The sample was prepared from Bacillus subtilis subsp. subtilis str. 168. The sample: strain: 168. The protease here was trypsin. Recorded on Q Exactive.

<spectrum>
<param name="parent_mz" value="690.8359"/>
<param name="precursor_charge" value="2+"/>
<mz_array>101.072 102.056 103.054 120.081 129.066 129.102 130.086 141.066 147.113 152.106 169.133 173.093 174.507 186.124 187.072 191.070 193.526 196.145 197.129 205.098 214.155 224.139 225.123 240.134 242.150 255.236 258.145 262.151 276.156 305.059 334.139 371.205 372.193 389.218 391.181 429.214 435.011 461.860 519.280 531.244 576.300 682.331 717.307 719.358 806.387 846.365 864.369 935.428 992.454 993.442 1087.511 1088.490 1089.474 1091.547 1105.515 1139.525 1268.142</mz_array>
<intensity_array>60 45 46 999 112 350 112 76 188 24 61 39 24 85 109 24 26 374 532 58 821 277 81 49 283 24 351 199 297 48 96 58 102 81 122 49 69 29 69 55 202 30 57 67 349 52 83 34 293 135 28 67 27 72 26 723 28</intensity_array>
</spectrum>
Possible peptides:
#1 QLFGESE[+14.0157]GKDEK, 0.90
Molecular formula: C59H93N15O23; Precursor error: +0.3 ppm; Cleavages seen: 10 of 11; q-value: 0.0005
Peak labels:
120.08  F immonium
214.16  a(2)
1139.53  y(10)
258.15  y(2)-H2O
129.10  y(1)-H2O
806.39  y(7)
276.16  y(2)
992.45  y(9)
242.15  b(2)
224.14  b(2)-H2O
576.30  y(5)
147.11  y(1)
391.18  y(3)
130.09  y(1)-NH3
187.07  int GE
372.19  b(3)-NH3
334.14  int FGE
186.12  int GK
225.12  b(2)-NH3
389.22  b(3)
519.28  y(4)
719.36  y(6)
1088.49  b(10)-NH3
101.07  a(1)
205.10  int FG
371.21  b(3)-H2O
429.21  b(4)-NH3
102.06  E immonium
935.43  y(8)
682.33  precursor-NH3++
1087.51  b(10)-H2O
1105.52  b(10)